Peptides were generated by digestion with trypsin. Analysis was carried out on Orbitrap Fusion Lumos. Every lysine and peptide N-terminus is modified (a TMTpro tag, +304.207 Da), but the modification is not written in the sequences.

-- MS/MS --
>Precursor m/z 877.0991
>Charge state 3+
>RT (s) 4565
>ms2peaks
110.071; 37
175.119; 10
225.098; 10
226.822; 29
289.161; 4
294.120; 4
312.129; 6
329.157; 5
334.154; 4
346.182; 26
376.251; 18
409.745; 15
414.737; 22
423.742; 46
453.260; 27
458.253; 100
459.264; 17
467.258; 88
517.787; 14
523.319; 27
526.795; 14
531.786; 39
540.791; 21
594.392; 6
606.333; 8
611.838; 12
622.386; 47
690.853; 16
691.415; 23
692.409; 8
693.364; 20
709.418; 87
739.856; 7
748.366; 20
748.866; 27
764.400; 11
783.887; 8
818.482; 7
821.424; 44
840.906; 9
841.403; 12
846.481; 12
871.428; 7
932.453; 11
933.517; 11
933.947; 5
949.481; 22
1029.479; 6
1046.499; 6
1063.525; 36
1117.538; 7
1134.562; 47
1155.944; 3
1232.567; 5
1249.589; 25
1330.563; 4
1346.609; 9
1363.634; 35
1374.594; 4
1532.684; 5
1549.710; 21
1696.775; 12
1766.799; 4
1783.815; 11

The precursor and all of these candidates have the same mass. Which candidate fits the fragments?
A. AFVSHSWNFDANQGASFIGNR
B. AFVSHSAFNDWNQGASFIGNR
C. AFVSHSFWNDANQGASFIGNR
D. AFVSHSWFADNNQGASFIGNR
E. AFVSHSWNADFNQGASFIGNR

Choose C, AFVSHSFWNDANQGASFIGNR.

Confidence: 0.99
Fragment ions:
110.071	imm H
175.119	y1
225.098	int. SH
289.161	y2
294.120	int. SHS-H2O
312.129	int. SHS
329.157	y3-NH3
334.154	int. FW
346.182	y3
376.251	b1
414.737	b5-H2O^2+
423.742	b5^2+
458.253	b6-H2O^2+
459.264	y4
467.258	b6^2+
523.319	b2
531.786	b7-H2O^2+
540.791	b7^2+
594.392	a3
606.333	y5
622.386	b3
690.853	b9^2+
693.364	y6
709.418	b4
739.856	b10-NH3^2+
748.366	b10^2+
748.866	b10^2+ 13C
764.400	y7
783.887	b11^2+
818.482	a5
821.424	y8
840.906	b12^2+
841.403	b12^2+ 13C
846.481	b5
871.428	parent-NH3^3+
932.453	y9-NH3
933.517	b6
949.481	y9
1046.499	y10-NH3
1063.525	y10
1117.538	y11-NH3
1134.562	y11
1232.567	y12-NH3
1249.589	y12
1346.609	y13-NH3
1363.634	y13
1532.684	y14-NH3
1549.710	y14
1696.775	y15
1783.815	y16